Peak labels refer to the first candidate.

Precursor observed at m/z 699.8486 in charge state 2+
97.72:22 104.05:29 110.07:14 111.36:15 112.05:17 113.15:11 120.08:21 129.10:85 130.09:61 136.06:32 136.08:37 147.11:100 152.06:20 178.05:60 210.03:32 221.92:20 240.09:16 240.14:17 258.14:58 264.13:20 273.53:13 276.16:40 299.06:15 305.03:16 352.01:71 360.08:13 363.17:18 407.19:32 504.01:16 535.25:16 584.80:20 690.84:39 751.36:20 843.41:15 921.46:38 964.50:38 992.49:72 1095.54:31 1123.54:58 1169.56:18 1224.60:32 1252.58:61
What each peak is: y1 147.11; y2 276.16; y3 407.19; y5 535.25; b7 751.36; b9 921.46; b10 992.49; b11 1123.54; b12 1252.58; y1-H2O 129.10; y1-NH3 130.09; y2-H2O 258.14; a10 964.50; a11 1095.54; prec-H2O^2 690.84; imm M 104.05; imm Y 136.08
Rank 1: VYRGMGSLGAMEK
Certainty: 99%
Modified residues: none; Monoisotopic mass: 1397.6795 Da; Bond coverage: 6 of 12; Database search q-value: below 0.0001; Protein: Inosine-5'-monophosphate dehydrogenase (guaB, P65169); Species: Staphylococcus aureus

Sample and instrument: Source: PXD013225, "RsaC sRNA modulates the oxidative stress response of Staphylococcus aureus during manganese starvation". The sample originates from Staphylococcus aureus. The study examines how the atypical small RNA RsaC of Staphylococcus aureus controls the oxidative stress response, manganese import and nutritional immunity. Label-free proteomics compared cytoplasmic proteins of tested strains grown for 6 h in BHI or in manganese-depleted (chelex-treated) BHI with or without added MnCl2. Recorded for this sample: material: cytoplasmic proteins; method: label-free nanoLC-MS/MS. Cleavage enzyme: trypsin.